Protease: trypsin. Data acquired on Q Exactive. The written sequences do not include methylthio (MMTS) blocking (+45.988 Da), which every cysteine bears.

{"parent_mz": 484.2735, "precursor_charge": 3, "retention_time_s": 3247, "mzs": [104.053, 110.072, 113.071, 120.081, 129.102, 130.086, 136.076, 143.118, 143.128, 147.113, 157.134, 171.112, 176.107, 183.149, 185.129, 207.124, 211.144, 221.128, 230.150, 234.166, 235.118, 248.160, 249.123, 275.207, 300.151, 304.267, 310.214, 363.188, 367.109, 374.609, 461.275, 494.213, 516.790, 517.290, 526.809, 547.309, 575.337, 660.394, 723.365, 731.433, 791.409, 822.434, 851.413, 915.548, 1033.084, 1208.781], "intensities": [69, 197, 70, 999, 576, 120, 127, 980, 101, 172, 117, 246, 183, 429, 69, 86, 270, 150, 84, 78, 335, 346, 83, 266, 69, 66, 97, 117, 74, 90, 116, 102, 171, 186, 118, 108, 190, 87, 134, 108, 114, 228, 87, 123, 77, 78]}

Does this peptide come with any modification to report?
No, none to report.

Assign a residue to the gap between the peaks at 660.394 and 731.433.
Peak-to-peak difference 71.039; matches alanine (A), residue mass 71.037.

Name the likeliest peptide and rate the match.
1. IGMPHALAIALDTK | secure, 99%

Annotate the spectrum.
* 147.113 = y1
* 248.160 = y2
* 363.188 = y3
* 547.309 = y5
* 660.394 = y6
* 731.433 = y7
* 915.548 = y9
* 526.809 = y10^2
* 575.337 = y11^2
* 171.112 = b2
* 129.102 = y1-18
* 130.086 = y1-17
* 230.150 = y2-18
* 143.118 = a2
* 104.053 = M immonium
* 110.072 = H immonium

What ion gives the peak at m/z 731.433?
m/z 731.433 is due to y7, that is, the last 7 residues (AIALDTK), charge 1+.

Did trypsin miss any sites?
No missed sites.

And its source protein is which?
pyruvate kinase (LOC103517402, A0A3Q0J9Y8), residues 145 to 158.

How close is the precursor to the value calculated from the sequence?
The calculated value is m/z 484.2744, and the resulting error is -1.9 ppm.